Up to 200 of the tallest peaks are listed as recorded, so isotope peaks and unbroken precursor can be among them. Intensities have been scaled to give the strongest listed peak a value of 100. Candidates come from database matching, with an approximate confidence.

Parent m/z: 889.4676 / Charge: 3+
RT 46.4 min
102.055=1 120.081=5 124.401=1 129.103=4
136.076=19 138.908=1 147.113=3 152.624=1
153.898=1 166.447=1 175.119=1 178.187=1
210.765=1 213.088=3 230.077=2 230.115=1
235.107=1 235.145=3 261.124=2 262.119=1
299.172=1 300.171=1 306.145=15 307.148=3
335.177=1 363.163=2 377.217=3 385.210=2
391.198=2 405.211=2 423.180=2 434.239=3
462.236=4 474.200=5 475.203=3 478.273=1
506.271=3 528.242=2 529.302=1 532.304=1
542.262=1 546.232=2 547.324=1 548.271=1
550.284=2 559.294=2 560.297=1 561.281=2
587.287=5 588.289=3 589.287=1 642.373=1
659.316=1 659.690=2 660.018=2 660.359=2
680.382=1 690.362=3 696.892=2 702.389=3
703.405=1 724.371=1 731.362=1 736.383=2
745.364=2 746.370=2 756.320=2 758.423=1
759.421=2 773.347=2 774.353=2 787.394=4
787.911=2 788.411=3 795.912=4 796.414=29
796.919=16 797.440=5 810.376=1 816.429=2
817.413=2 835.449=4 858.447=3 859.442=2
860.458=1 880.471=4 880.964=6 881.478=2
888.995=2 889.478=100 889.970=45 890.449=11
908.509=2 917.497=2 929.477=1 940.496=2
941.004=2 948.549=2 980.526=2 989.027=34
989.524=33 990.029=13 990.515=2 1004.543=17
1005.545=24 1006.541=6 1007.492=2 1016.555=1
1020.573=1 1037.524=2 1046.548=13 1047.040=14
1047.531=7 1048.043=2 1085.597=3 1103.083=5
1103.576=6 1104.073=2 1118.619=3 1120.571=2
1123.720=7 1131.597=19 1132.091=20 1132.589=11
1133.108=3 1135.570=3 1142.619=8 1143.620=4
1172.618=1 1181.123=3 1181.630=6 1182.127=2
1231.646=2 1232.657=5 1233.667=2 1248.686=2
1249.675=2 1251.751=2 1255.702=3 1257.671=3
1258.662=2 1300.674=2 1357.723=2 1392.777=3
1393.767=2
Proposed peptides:
1. AAYVGIDPTADSLHIGHLVSVMMLR (very high)
Modifications: none; Formula: C118H192N32O34S2; Monoisotopic mass: 2665.3720 Da; Share of listed intensity explained: 37%; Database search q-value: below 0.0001; From protein: Tyrosine--tRNA ligase (tyrS, F0RE61); Location: 32-56; Protein's organism: Cellulophaga lytica; Measured neutral mass: 2665.381 Da
Peak labels: [(175.119, "y1"), (550.284, "y4"), (736.383, "y6"), (835.449, "y7"), (948.549, "y8"), (1085.597, "y9"), (1142.619, "y10"), (1255.702, "y11"), (1392.777, "y12"), (696.892, "y12++"), (940.496, "y17++"), (989.027, "y18++"), (1046.548, "y19++"), (1103.083, "y20++"), (1131.597, "y21++"), (1181.123, "y22++"), (306.145, "b3"), (405.211, "b4"), (462.236, "b5"), (787.394, "b8"), (880.964, "y16-H2O++"), (980.526, "y18-NH3++"), (1037.524, "y19-H2O++"), (1172.618, "y22-NH3++"), (377.217, "a4"), (434.239, "a5"), (385.210, "internal VGID"), (391.198, "internal AYVG"), (136.076, "immonium Y"), (307.148, "b3 13C"), (941.004, "y17++ 13C"), (989.524, "y18++ 13C"), (990.029, "y18++ 13C2"), (1103.576, "y20++ 13C"), (1104.073, "y20++ 13C2"), (1132.091, "y21++ 13C"), (1132.589, "y21++ 13C2"), (1143.620, "y10 13C"), (1181.630, "y22++ 13C"), (1182.127, "y22++ 13C2")]

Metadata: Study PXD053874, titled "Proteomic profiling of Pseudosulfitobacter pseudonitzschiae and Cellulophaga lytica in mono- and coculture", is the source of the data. Species listed for the study: Cellulophaga lytica and Pseudosulfitobacter pseudonitzschiae. Sample conditions: material: cells from agar colonies; medium: RMAR agar (1.2% agar). The peptides come from proteins digested with trypsin. Tandem mass spectra were obtained on Orbitrap Exploris 480 by means of HCD fragmentation.